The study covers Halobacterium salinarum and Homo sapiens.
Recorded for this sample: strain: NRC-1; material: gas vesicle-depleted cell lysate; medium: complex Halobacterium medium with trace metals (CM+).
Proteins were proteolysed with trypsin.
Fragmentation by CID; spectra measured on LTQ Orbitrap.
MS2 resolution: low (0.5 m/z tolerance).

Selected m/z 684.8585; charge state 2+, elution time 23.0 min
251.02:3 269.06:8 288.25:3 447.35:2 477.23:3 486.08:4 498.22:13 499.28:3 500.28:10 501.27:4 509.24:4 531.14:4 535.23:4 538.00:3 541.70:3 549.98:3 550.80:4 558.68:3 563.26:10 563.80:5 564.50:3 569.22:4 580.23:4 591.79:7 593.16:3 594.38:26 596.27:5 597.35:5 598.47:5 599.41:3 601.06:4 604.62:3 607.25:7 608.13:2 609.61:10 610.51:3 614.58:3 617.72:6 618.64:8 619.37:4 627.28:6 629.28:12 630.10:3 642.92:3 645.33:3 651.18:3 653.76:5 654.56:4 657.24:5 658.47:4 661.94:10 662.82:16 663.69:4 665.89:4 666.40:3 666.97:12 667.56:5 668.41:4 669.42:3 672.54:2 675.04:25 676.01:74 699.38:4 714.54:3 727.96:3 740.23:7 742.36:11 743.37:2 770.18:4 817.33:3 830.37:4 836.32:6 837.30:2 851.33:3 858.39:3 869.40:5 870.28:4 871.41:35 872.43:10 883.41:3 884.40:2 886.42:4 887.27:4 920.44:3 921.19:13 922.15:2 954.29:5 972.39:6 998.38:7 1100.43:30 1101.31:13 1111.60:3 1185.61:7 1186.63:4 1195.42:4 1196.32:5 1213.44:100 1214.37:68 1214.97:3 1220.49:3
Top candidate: TRIEELETQLH
P(correct): 0.99
PTMs: none; Formula: C58H97N17O21; Calculated mass: 1367.7045 Da; Mass error: -1.5 ppm; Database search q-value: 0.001; Cleavage: one end was not made by the enzyme; Order not fixed by the main ion series: T1-R2
Ions assigned: y2 269.06, y4 498.22, y4 iso1 499.28, b4 500.28, b4 iso1 501.27, y5 627.28, b5 629.28, b5 iso1 630.10, prec-H2O++ 676.01, b6 742.36, b6 iso1 743.37, y7-H2O 851.33, y7 869.40, b7 871.41, b7 iso1 872.43, b8 972.39, y8 998.38, b9 1100.43, b9 iso1 1101.31, y9 1111.60, b10 1213.44, b10 iso1 1214.37